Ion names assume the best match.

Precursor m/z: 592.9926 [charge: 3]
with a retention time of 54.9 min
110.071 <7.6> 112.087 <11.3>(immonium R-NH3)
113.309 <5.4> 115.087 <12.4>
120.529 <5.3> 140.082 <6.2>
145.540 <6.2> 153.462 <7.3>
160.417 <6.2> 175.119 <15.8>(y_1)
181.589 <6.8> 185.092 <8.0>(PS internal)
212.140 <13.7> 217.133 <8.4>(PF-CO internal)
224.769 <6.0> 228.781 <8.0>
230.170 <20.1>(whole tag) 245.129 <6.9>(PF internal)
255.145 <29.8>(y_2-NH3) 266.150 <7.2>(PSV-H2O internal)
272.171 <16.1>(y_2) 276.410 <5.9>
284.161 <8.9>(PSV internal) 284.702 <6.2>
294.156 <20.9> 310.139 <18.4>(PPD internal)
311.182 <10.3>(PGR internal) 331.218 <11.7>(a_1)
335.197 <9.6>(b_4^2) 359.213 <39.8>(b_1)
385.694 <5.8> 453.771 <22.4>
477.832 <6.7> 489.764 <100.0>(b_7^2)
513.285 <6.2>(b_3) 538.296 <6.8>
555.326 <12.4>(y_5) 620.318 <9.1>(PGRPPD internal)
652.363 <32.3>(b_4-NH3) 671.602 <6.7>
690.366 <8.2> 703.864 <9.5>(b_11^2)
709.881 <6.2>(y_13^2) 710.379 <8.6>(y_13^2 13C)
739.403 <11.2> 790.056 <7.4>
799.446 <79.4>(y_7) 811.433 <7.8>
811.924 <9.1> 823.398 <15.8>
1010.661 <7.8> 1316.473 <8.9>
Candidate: [TMT6plex]-EPGRPPDPFPSVPR
How sure: confident
Chemical formula: C78[13C]4H126N21[15N]O22; Calculated monoisotopic mass: 1775.9522 Da; Matched intensity: 66%; From protein: ADAMTS like 4 (ADAMTSL4, G1SEC6); Order not fixed by the main ion series: P2-G3, P5-D7, P8-F9, P10-S11

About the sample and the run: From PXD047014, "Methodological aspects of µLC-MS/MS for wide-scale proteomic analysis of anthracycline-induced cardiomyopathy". The material is from Oryctolagus cuniculus. LV myocardium lysed in SDC/urea, TCEP/MMTS, acetone precipitation, Lys-C/trypsin digestion, TMT 10-plex labelling and pooling, high-pH reversed-phase fractionation, microflow (HALO C18, 1 mm) or nanoflow LC on Q Exactive Plus, positive mode MS2. Sample conditions: strain: New Zealand White; material: left ventricular myocardium; tmt channels: daunorubicin-treated and saline control, 3 animals each. For digestion, trypsin was used. For these spectra the fragmentation method was HCD.